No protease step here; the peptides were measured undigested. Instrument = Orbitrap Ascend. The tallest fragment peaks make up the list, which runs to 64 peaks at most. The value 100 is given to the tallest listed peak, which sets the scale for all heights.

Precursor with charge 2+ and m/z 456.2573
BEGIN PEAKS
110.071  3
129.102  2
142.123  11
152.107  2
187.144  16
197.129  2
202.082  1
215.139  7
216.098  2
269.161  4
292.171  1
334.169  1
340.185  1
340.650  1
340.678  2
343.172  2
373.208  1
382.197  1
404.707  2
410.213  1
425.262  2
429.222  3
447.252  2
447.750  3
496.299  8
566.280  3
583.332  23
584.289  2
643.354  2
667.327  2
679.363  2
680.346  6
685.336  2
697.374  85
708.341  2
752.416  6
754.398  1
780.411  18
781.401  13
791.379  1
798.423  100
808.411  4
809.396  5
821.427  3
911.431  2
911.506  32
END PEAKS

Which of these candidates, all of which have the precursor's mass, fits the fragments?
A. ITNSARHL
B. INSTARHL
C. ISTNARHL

A fits best.

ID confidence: confident
Peak identities: 269.16 -> y2 +HL, 425.26 -> y3 +R, 496.30 -> y4 +A, 583.33 -> y5 +S, 292.17 -> y5^2, 697.37 -> y6 +N, 798.42 -> y7 +T, 215.14 -> b2 +IT, 643.35 -> b6, 780.41 -> b7 +H, 679.36 -> y6-18, 680.35 -> y6-17, 340.19 -> y6-18^2, 340.68 -> y6-17^2, 781.40 -> y7-17, 197.13 -> b2-18, 382.20 -> b7-17^2, 187.14 -> a2, 752.42 -> a7, 447.25 -> parent-18^2, 911.51 -> parent, 202.08 -> int(NS), 216.10 -> int(TN), 429.22 -> int(NSAR), 110.07 -> immonium H